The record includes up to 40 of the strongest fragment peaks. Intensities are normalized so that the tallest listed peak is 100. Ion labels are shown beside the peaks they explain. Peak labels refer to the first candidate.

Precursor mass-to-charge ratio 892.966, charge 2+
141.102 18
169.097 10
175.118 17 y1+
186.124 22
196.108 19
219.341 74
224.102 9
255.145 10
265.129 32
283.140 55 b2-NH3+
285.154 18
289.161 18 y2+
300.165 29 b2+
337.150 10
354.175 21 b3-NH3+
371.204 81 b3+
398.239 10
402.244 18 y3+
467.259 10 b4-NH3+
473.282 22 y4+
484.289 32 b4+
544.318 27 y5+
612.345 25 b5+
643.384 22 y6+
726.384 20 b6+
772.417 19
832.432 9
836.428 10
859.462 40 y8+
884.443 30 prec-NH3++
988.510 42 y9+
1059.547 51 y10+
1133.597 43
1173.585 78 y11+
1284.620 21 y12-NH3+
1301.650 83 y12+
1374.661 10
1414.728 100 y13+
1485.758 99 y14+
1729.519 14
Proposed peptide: NK[Carbamidomethyl]ALQNAESEVAALNR
Assignment confidence: 40%
Other candidates: [Carbamidomethyl]-NKALQNAESEVAALNR (35%)
Observed mass: 1783.917 Da

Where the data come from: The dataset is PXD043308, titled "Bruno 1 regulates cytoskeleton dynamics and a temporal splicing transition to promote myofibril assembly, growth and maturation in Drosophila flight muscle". Sample source (organism): Drosophila melanogaster. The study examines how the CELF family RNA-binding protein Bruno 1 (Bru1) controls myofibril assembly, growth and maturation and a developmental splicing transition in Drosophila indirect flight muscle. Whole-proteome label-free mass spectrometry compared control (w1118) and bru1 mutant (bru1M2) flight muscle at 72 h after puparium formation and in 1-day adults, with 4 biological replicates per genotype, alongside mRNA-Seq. Sample details: material: flight muscle. Digested with trypsin. MS instrument: Q Exactive HF | fragmentation: HCD.